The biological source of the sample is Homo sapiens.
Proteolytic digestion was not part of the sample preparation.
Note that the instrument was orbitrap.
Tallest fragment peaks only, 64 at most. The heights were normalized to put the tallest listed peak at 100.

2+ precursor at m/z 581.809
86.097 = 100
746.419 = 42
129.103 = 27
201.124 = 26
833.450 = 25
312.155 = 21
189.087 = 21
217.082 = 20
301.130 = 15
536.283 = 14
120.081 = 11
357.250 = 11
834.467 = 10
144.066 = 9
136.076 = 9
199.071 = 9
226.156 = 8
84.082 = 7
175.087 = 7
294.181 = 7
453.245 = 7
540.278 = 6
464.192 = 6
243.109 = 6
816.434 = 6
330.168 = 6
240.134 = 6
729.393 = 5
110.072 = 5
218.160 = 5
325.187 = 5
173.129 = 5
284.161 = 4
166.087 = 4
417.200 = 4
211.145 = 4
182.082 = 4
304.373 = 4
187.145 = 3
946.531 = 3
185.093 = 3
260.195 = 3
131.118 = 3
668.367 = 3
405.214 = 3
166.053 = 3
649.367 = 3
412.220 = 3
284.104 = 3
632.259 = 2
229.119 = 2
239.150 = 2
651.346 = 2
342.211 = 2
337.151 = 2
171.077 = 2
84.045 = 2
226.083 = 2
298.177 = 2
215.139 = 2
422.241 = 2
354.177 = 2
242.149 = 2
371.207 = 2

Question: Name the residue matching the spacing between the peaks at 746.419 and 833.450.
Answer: Subtraction gives 87.031, which matches the residue mass of serine (S) (87.032).

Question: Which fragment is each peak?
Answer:
- 84.045: imm Q-NH3
- 84.082: imm K-NH3
- 86.097: imm L/I
- 120.081: imm F
- 166.087: y1
- 173.129: int IS-CO
- 185.093: int SP
- 187.145: int TI-CO
- 189.087: a2
- 199.071: b2-H2O
- 201.124: int IS
- 211.145: int PL
- 215.139: int TI
- 217.082: b2
- 243.109: int NQ
- 294.181: y2
- 298.177: int ISP
- 312.155: b3-H2O
- 325.187: y5 2+
- 330.168: b3
- 371.207: int NQK
- 405.214: y3-NH3
- 412.220: int SPLN
- 417.200: b4
- 422.241: y3
- 453.245: int PLNQ
- 536.283: y4
- 649.367: y5
- 729.393: y6-NH3
- 746.419: y6
- 833.450: y7
- 946.531: y8

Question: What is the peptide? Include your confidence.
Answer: DTISPLNQKF
Estimated confidence: 0.99
Alternatives: n/a

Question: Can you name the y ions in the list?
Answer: y1, y2, y3, y4, y5, y6, y7 and y8.

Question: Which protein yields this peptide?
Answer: Protein phosphatase 1 regulatory subunit 21 (PPP1R21, Q6ZMI0), residues 291 to 300.